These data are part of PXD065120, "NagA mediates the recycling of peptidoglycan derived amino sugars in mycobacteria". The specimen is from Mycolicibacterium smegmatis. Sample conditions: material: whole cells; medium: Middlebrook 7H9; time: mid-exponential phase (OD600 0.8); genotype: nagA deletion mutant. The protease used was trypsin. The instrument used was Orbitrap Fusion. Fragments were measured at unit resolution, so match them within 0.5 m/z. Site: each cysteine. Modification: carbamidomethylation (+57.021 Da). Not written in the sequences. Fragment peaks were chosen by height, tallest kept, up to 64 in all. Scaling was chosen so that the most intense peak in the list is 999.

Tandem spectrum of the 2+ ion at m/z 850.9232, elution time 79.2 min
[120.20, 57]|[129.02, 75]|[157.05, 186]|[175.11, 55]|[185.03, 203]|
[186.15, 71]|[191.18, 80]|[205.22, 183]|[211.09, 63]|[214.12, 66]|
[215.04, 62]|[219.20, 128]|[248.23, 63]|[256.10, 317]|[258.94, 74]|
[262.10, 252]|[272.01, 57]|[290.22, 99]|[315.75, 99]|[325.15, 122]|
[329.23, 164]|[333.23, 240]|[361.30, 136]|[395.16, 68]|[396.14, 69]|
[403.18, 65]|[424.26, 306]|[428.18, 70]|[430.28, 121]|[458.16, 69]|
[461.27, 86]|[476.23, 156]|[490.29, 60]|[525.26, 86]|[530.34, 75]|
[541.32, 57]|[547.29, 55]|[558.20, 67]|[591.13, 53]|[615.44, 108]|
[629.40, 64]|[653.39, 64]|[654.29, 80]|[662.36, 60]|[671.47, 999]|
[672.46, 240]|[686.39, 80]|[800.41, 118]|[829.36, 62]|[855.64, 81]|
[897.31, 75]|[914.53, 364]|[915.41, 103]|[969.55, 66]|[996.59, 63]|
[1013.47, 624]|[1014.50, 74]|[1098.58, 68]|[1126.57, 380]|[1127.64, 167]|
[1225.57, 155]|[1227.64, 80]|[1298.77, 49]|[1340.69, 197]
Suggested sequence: FGGVDVLVNNAGYGYR
Estimated probability: 99%
Mods: none | Elemental formula: C77H113N21O23 | Monoisotopic mass: 1699.8318 Da | Mass error: +0.0 ppm | Matched intensity: 45% | Cleavages seen: 13 of 15 | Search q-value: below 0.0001 | Protein: Short chain dehydrogenase (MSMEG_2026, A0QU00) | Neutral mass: 1699.832 Da
Fragment assignments:
y1-H2O: 157.05
y1: 175.11
b2: 205.22
b3: 262.10
a4: 333.23
b4: 361.30
y3: 395.16
b5-H2O: 458.16
b5: 476.23
y4-NH3: 541.32
a6: 547.29
y4: 558.20
y5: 615.44
y6: 686.39
y7: 800.41
y8: 914.53
y8 iso1: 915.41
y9-NH3: 996.59
y9: 1013.47
y9 iso1: 1014.50
y10: 1126.57
y10 iso1: 1127.64
y11: 1225.57
y12: 1340.69